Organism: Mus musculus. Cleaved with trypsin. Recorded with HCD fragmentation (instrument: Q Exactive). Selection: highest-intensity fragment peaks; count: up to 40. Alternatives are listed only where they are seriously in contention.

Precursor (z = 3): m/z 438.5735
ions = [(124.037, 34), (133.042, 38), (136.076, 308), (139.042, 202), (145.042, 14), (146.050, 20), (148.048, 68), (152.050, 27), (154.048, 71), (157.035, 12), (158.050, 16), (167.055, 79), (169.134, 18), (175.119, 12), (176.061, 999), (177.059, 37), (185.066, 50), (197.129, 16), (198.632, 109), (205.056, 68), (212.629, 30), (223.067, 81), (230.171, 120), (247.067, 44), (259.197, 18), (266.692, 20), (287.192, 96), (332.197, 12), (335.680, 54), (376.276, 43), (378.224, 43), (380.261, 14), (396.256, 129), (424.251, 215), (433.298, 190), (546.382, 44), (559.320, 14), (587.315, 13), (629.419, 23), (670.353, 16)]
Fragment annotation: 376.28 (y1+), 433.30 (y2+), 546.38 (y3+), 287.19 (b1+), 424.25 (b2+), 212.63 (b2++), 587.32 (b3+), 629.42 (y4-H3PO4+), 670.35 (b4-H3PO4+), 335.68 (b4-H3PO4++), 259.20 (a1+), 396.26 (a2+), 559.32 (a3+), 136.08 (immonium Y), 230.17 (intact tag)
Call: [+229.1629]-GHYT[+79.9663]IGK[+229.1629] (prob. 0.99)
Chemical formula: C51[13C]8H95N12[15N]2O17P
Precursor error: +3.1 ppm
Explained intensity: 38%
Backbone bonds with an ion: 6 of 6
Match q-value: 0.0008
Neutral mass: 1312.699 Da
Order not fixed by the main ion series: none